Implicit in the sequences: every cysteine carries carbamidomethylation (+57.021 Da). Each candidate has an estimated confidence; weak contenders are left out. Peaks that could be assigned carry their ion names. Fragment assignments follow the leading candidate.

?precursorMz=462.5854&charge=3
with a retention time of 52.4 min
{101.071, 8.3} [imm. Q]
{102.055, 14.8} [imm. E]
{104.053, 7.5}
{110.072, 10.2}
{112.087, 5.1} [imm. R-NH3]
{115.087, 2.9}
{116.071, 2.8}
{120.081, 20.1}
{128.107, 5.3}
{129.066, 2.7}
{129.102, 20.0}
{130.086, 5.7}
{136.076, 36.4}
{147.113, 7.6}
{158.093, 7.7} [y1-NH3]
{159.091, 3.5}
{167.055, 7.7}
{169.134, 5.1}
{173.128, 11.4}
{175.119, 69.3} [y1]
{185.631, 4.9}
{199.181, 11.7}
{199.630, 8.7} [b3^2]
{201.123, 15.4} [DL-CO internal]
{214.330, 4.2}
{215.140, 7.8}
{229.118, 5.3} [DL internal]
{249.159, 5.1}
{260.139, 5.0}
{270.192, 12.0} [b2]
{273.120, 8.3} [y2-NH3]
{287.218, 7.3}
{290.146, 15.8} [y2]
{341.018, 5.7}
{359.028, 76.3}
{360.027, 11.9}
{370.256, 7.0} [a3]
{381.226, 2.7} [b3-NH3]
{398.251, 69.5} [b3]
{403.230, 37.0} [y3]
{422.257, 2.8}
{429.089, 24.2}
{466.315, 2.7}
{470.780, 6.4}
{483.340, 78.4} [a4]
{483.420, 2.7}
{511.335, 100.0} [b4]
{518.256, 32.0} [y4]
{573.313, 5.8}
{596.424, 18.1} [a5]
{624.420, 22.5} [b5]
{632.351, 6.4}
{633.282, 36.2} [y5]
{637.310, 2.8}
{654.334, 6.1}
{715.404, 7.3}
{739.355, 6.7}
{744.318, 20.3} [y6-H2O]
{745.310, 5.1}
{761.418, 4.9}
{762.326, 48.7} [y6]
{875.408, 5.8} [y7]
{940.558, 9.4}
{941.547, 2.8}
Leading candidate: RIQLLEDDLDR (confidence 99%)
Elemental formula: C58H100N18O21 | Precursor mass error: +2.4 ppm | Intensity explained: 63% | Bonds covered: 9 of 10 | Protein match: Tropomyosin (DPMN_114642, A0A9D4QRY0) | Protein's organism: Dreissena polymorpha | Measured neutral mass: 1384.734 Da

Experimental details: The biological material was derived from Dreissena polymorpha. Peptides were produced with trypsin as the protease. Spectra from Q Exactive.